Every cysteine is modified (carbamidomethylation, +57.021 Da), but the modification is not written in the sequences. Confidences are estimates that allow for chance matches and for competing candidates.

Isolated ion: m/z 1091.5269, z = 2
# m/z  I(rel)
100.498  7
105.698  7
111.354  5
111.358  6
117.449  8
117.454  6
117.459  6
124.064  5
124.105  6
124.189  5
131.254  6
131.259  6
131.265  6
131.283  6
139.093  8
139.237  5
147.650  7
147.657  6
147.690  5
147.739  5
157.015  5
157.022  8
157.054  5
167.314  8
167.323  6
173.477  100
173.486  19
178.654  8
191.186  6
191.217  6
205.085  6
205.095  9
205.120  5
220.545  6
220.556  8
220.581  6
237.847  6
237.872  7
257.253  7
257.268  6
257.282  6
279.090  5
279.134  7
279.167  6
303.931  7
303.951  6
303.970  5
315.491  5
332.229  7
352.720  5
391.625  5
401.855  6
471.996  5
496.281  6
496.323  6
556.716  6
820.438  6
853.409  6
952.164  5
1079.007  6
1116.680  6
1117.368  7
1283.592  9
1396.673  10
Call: ALAACEAVLASGNTAESDYLR (possible, 60%)
Observed mass: 2181.039 Da
Ions assigned:
y13 1396.673
y12 1283.592
y7 853.409

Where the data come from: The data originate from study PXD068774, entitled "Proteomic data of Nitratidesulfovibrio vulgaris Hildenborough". The specimen is from Nitratidesulfovibrio vulgaris str. Hildenborough. Sample conditions: strain: Hildenborough DSM 644; material: whole cell pellet; treatment: no sulfamethoxazole; dose: 0 µM; medium: hydrogen, acetate, sulfate; time: day 31, late stationary phase; extract: tryptic digest of crude extract. Enzymatic digestion was performed using trypsin. Run on Orbitrap Fusion, fragmented with HCD.